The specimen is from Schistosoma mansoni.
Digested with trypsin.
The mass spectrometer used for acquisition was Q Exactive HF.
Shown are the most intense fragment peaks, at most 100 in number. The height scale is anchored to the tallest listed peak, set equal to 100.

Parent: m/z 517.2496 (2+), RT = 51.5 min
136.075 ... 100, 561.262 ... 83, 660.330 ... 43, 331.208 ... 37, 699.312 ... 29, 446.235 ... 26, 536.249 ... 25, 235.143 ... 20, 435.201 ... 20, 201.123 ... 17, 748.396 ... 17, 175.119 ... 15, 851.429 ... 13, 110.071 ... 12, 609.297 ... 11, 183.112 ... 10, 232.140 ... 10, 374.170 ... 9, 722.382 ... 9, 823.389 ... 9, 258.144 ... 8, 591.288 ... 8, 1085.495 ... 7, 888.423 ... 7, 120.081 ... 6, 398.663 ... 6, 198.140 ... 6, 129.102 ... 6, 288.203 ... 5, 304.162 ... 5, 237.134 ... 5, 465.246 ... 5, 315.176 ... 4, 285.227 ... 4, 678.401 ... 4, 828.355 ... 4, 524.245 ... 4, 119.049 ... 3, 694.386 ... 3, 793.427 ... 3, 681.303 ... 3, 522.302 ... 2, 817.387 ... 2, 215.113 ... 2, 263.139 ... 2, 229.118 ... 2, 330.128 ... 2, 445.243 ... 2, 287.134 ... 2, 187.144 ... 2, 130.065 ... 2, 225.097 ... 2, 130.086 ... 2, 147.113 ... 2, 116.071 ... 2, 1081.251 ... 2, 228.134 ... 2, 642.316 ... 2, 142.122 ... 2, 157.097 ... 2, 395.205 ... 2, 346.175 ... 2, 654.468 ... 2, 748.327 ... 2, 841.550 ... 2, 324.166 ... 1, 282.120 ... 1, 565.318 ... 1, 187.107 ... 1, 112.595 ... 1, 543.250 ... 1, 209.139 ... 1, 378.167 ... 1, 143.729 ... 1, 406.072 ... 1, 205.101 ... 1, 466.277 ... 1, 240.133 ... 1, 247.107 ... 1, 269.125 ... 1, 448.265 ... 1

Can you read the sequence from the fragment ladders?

Taking the precursor at m/z 517.2496 with its charge of 2+, we get a neutral mass of 1032.485 Da.

Series: y; read from: C-terminus; start: water plus a proton (19.018):
y1 175.119: +156.101 = R
y2 232.140: +57.021 = G
y3 331.208: +99.068 = V
y4 446.235: +115.027 = D
y5 561.262: +115.027 = D
y6 660.330: +99.068 = V
y7 823.389: +163.059 = Y
Going from the last y ion to the whole peptide (MH+): 210.10 = unidentified residues

Combined: (210.10 Da)YVDDVGR. These steps give only the mass of each gap.

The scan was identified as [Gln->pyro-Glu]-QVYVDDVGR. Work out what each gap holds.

The gap of 210.10 is [Gln->pyro-Glu]-QV, calculated 210.100.
The peptide's calculated mass is 1032.488 Da.

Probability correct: 99%
Marked peaks: int VG-CO at 129.102; imm. Y at 136.075; int VG at 157.097; y1 at 175.119; a2 at 183.112; y2-NH3 at 215.113; y2 at 232.140; int VY-CO at 235.143; int VY at 263.139; int VDD at 330.128; y3 at 331.208; a3 at 346.175; b3 at 374.170; int YVD at 378.167; y4 at 446.235; y5-H2O at 543.250; y5 at 561.262; y6-H2O at 642.316; y6 at 660.330; y7 at 823.389